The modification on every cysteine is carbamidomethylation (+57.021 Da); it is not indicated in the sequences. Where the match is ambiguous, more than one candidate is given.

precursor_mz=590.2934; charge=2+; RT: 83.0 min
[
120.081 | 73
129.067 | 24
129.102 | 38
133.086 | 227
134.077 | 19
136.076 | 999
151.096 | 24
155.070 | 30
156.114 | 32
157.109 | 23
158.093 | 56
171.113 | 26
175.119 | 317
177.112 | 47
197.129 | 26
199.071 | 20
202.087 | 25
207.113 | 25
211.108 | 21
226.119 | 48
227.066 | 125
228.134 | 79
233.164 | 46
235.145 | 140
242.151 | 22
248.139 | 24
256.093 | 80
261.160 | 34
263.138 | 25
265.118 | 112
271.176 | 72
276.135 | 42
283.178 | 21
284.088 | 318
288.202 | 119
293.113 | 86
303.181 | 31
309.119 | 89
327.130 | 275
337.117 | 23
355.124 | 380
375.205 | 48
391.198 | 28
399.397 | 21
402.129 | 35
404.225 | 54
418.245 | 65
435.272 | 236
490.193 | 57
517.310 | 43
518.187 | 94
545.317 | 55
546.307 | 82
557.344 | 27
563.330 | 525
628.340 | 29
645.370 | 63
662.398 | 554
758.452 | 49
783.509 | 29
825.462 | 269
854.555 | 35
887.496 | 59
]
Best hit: (pyro)-QDGAYVQFLR
Chance of being right: 0.99
PTMs: cyclisation to pyroglutamate on the N-terminus | Molecular formula: C54H78N14O16 | Backbone bonds with an ion: 8 of 9 | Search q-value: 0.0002 | Protein: 60S ribosomal protein L10 (AFUA_2G09210, Q4X1P8) | Precursor neutral mass: 1178.572 Da
Peak assignments:
ion	m/z
y1	175.12
y2	288.20
y3	435.27
y4	563.33
y5	662.40
y6	825.46
b2	227.07
b3	284.09
b4	355.12
b5	518.19
y1-H2O	157.11
y1-NH3	158.09
y2-NH3	271.18
y3-NH3	418.25
y4-H2O	545.32
y4-NH3	546.31
y5-NH3	645.37
b4-H2O	337.12
a2	199.07
a3	256.09
a4	327.13
a5	490.19
GA internal	129.07
VQ internal	228.13
FL-CO internal	233.16
YV-CO internal	235.15
QF-CO internal	248.14
FL internal	261.16
YV internal	263.14
QF internal	276.14
VQF internal	375.21
YVQ internal	391.20
imm(F)	120.08
imm(Y)	136.08

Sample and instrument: Sample from Aspergillus fumigatus CEA10. Experimental condition: strain: CEA10; extract: SDS buffer extract. The enzyme used for digestion was trypsin. Instrument for these spectra: Q Exactive HF.